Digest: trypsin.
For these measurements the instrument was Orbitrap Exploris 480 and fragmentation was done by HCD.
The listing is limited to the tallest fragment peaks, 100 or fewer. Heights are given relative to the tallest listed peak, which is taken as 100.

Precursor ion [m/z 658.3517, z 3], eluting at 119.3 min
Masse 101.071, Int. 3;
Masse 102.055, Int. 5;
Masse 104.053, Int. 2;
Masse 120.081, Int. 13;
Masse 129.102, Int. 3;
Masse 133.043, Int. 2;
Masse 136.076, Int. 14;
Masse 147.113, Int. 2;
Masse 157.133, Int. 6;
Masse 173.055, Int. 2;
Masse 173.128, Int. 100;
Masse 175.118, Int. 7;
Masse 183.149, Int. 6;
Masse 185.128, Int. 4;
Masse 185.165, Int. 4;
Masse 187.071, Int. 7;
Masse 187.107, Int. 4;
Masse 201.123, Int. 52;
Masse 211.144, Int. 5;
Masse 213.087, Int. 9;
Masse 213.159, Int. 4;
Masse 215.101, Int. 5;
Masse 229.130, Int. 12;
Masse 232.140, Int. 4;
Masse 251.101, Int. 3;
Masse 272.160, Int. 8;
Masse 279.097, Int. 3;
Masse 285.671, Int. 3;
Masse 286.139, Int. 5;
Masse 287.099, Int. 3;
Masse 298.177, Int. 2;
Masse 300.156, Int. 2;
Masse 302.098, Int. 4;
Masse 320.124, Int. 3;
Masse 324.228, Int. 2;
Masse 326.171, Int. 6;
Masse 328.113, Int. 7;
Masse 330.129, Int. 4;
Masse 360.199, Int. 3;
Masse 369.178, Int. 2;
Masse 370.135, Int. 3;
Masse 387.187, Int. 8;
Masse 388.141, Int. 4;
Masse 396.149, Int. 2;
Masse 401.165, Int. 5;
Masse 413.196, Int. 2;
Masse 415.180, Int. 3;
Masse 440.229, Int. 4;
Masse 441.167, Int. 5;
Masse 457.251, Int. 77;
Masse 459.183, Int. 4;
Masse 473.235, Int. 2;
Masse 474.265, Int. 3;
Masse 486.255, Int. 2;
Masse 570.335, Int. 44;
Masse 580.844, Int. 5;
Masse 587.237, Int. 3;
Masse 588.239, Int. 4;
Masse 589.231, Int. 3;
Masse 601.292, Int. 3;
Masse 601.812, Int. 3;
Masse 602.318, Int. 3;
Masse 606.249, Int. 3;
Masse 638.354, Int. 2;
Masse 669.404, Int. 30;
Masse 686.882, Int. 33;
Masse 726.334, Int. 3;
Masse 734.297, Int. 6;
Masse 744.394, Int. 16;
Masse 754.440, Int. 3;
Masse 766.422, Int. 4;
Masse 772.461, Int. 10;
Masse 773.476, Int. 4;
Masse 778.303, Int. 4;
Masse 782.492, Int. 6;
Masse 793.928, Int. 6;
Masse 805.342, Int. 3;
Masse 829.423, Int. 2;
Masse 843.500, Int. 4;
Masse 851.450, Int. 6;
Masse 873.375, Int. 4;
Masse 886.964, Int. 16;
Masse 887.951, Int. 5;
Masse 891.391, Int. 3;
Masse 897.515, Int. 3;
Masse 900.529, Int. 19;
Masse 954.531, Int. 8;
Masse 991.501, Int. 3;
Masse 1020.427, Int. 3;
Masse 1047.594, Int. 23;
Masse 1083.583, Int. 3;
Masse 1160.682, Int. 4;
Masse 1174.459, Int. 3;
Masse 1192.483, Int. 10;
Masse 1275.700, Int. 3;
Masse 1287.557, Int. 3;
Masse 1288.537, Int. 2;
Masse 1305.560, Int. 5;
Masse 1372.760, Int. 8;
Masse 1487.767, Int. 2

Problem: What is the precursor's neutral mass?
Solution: First m/z − 1.00728, then × 3: 1972.033 Da.

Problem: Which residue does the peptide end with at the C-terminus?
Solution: R (arginine).

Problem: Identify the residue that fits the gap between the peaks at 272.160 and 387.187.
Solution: Subtraction gives 115.027, which matches the residue mass of aspartate (D) (115.027).

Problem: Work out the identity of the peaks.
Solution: a2 (173.128); b2 (201.123); y13²⁺ (686.882); y10 (1047.594); y9 (900.529); y14²⁺ (744.394); y17²⁺ (886.964); F immonium (120.081); y7 (772.461); internal DP (213.087); b3 (272.160); y13 (1372.760); b4 (387.187); internal DPD (328.113); y1 (175.118); internal AD (187.071); y16²⁺ (851.450); internal LA-CO (157.133); internal PDI (326.171); y15²⁺ (793.928); internal DV (215.101); E immonium (102.055); internal ADVD (401.165); y11²⁺ (580.844); internal ADV (286.139); internal LA (185.128); y11 (1160.682); y2 (232.140); y8 (843.500); internal DV-CO (187.107); internal DVD (330.129); y4 (474.265); b6 (601.292); y12 (1275.700); internal LAD (300.156); b4-H2O (369.178); y12²⁺ (638.354); b5 (486.255); y14 (1487.767)

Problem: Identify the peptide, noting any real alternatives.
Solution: SLADVDPDIFGAIGKELGR
Estimated probability: 99%
Also possible: n/a
Probable co-eluting peptide: DGNTAFGDLEGDLVLPQGR [z=3] - b2 (173.055); b3 (287.099); y3 (360.199); y4 (457.251); b5 (459.183); y5 (570.335); b6 (606.249); y6 (669.404); b8 (778.303); y7 (782.492); y8 (897.515); y9 (954.531); b10 (1020.427); y10 (1083.583); b13 (1305.560)